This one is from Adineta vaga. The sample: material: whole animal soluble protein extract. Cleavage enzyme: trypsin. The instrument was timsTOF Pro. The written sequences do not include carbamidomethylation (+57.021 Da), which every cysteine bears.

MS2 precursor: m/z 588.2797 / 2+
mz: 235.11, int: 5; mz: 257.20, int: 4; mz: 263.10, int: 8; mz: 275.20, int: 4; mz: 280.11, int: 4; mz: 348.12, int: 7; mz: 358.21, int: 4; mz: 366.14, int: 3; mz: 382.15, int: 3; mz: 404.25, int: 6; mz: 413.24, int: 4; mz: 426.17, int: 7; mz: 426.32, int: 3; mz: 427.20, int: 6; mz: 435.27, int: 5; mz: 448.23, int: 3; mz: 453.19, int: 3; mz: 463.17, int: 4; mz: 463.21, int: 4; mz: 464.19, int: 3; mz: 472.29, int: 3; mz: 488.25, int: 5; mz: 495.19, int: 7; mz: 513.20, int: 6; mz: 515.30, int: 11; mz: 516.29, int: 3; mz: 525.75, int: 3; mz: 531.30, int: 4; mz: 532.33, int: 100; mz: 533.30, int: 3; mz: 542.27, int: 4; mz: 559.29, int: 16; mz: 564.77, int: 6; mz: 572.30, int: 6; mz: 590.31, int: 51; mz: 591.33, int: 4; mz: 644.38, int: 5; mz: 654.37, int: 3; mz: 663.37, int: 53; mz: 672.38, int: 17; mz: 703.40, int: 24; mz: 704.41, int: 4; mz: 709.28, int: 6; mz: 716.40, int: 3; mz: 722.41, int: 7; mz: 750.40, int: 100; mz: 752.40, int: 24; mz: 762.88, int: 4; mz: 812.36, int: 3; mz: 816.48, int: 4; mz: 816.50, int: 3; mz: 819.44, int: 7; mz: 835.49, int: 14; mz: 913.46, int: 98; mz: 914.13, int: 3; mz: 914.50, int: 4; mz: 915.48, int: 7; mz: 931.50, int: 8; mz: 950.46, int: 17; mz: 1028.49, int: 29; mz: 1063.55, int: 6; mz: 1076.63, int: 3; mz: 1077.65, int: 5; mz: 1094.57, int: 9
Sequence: FDYSMPFLR
Confidence: very high
Molecular formula: C56H78N12O14S
Precursor error: -2.8 ppm
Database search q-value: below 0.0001
Order taken from the database: F7-R9
Peak identities:
m/z 235.11: a2
m/z 263.10: b2
m/z 358.21: int(PFL)
m/z 426.17: b3
m/z 435.27: y3
m/z 448.23: y7-H2O^2
m/z 495.19: b4-H2O
m/z 513.20: b4
m/z 515.30: y4-NH3
m/z 532.33: y4
m/z 663.37: y5
m/z 750.40: y6
m/z 913.46: y7
m/z 1028.49: y8